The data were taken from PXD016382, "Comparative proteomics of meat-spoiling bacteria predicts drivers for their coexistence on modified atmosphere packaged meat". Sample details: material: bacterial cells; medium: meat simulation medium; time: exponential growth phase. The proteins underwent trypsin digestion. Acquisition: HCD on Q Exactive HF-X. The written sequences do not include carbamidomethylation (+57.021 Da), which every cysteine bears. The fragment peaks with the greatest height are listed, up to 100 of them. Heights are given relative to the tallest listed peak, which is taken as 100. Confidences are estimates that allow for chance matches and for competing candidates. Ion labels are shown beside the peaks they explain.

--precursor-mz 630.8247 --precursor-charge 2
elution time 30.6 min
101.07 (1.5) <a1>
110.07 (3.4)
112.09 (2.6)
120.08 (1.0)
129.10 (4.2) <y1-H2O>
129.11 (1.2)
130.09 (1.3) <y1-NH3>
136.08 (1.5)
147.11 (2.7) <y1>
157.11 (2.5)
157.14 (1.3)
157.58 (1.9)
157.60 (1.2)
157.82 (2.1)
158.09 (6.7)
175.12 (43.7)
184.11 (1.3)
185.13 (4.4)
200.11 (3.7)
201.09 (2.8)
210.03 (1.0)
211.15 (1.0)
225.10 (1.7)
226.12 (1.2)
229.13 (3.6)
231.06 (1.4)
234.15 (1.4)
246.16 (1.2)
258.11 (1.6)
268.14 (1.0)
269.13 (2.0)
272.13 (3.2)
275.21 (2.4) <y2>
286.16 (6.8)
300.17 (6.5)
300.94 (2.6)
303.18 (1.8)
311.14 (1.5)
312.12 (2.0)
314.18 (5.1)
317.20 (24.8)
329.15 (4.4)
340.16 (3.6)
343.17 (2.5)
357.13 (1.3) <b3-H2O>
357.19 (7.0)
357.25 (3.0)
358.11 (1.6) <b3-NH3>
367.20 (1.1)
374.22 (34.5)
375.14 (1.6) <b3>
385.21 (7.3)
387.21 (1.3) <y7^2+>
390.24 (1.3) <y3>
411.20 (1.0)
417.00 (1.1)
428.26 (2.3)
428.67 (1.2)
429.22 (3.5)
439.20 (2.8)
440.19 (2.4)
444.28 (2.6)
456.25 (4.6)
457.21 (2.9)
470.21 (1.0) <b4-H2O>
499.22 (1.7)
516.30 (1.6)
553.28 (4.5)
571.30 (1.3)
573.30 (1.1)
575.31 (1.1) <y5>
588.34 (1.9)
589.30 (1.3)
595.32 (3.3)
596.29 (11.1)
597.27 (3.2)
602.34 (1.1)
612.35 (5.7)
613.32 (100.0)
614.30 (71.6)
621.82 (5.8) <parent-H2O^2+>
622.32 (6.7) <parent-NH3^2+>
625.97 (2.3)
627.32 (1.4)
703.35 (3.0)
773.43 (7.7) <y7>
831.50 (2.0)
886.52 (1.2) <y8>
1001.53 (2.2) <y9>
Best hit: QMDLPTGQDKK 0.90
Mods: none
Molecular formula: C52H89N15O19S
Backbone bonds with an ion: 7 of 10
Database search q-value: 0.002
Source protein: Type III restriction-modification system DNA endonuclease res (hsdR, A0A1Z5AXF8)
Protein positions: 398-408
Measured neutral mass: 1259.635 Da
Stretches of unproven order: Q1-M2, P5-T6, G7-Q8